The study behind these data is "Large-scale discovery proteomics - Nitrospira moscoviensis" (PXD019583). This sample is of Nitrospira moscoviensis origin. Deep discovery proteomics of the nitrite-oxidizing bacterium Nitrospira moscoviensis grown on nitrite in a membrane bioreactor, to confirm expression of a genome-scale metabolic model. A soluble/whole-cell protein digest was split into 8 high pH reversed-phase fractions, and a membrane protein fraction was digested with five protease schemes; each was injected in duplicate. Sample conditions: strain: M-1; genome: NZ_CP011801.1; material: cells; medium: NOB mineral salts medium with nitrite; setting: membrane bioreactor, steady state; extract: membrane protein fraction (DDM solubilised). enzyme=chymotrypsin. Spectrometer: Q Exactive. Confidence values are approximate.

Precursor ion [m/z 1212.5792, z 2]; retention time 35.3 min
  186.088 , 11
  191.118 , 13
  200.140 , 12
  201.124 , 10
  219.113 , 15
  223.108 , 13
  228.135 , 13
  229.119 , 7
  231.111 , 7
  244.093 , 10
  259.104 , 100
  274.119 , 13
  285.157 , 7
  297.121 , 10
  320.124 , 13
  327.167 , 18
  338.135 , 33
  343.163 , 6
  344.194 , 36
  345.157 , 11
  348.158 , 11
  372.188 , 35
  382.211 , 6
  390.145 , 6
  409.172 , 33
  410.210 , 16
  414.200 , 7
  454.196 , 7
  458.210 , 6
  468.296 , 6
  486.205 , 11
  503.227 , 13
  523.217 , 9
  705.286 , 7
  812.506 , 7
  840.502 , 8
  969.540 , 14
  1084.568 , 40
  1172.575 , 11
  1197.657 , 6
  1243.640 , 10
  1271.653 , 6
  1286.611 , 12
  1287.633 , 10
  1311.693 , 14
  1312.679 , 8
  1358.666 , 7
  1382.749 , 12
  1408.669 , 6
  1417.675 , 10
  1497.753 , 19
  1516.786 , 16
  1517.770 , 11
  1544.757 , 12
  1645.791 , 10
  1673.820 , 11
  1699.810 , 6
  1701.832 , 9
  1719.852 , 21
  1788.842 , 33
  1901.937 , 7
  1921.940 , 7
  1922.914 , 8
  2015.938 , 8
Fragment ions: y2 +GF 223.108, y3 +N(+0.98) 338.135, y4 +A 409.172, y5 +N 523.217, y13 1408.669, y16 +PTL 1719.852, y18 +SD 1921.940, b3 +SGN 259.104, b4 +I 372.188, b5 +M 503.227, b7 +SD 705.286, b11 1172.575, b12 +V 1271.653, b13 +S 1358.666, b15 +SV 1544.757, b16 +E 1673.820, b17 +D 1788.842, b18 +L 1901.937, y3-H2O 320.124, y16-H2O 1701.832, b5-NH3 486.205, a3 231.111, a4 344.194, a12 1243.640, a15 1516.786, int. NA 186.088, int. NI-CO 200.140, int. VE-CO 201.124, int. NI 228.135, int. VE 229.119, int. AN(+0.98)G 244.093, int. GNI 285.157, int. DLN 343.163, int. DLNA 414.200, int. PTLR 468.296
Top candidate: SGNIMSDPTLRVSSVEDLNAN(+0.98)GF [0.99]
Mods: deamidation on N21 | Molecular formula: C101H162N28O39S | Monoisotopic mass: 2423.1275 Da | Precursor error: +6.8 ppm | Protein: Putative Nitrite oxidoreductase, membrane subunit (NITMOv2_3624, A0A0K2GGE5) | Position in protein: 209-231 | Precursor neutral mass: 2423.144 Da